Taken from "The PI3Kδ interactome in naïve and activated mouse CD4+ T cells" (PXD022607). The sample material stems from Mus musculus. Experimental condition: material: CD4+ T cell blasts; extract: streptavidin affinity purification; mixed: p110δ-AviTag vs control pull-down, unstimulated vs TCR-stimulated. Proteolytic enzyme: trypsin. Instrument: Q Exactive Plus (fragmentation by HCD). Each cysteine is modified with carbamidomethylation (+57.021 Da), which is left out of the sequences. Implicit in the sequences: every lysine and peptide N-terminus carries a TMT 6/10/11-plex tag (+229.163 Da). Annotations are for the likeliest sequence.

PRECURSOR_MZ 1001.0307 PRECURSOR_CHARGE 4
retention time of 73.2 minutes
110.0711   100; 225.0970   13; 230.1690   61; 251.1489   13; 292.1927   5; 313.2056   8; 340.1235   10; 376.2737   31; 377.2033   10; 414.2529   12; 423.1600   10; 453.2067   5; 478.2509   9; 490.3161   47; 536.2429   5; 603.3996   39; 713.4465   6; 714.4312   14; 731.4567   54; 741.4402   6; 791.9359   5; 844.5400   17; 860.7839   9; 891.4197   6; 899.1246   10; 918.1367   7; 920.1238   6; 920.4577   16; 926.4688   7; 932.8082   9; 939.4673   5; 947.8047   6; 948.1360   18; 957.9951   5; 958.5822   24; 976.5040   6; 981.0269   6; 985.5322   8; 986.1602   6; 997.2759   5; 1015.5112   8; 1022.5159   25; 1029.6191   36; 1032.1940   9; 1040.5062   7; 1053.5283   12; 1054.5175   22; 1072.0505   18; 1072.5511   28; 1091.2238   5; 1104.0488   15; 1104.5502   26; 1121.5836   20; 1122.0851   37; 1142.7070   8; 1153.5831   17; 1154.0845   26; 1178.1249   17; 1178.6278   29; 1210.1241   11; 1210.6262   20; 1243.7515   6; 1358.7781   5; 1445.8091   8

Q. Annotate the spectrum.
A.
y1 +K: 376.2737
y2 +N: 490.3161
y3 +L: 603.3996
y4 +Q: 731.4567
y5 +I: 844.5400
y6 +N: 958.5822
y7 +A: 1029.6191
y8 +I: 1142.7070
y9 +T: 1243.7515
y10 +D: 1358.7781
y11 +S: 1445.8091
y12 2+ +H: 791.9359
b1 +M[Oxidation]: 377.2033
b2 +T: 478.2509
b17 2+: 1054.5175
b18 2+ +V: 1104.0488
b19 2+ +V: 1153.5831
b20 2+ +L: 1210.1241
b23 3+ +HSD: 920.1238
y4-H2O: 713.4465
y4-NH3: 714.4312
b2-CH4SO: 414.2529
b6-CH4SO: 891.4197
int HS: 225.0970
int LH: 251.1489
int HSD: 340.1235
int LHSD: 453.2067
imm H: 110.0711
cleaved tag: 230.1690
b23 3+ 13C: 920.4577
b18 2+ 13C: 1104.5502
b19 2+ 13C: 1154.0845
b20 2+ 13C: 1210.6262

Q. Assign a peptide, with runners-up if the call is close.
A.
#1 M[Oxidation]TPYGCLPTGDRTGLIEVVLHSDTIANIQLNK (confidence 99%)

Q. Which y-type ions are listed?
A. y1, y2, y3, y4, y5, y6, y7, y8, y9, y10, y11 and y12.

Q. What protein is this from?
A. Phosphatidylinositol 4,5-bisphosphate 3-kinase catalytic subunit delta isoform (Pik3cd, O35904), residues 809 to 840; it is shared, with other genes numbering 1.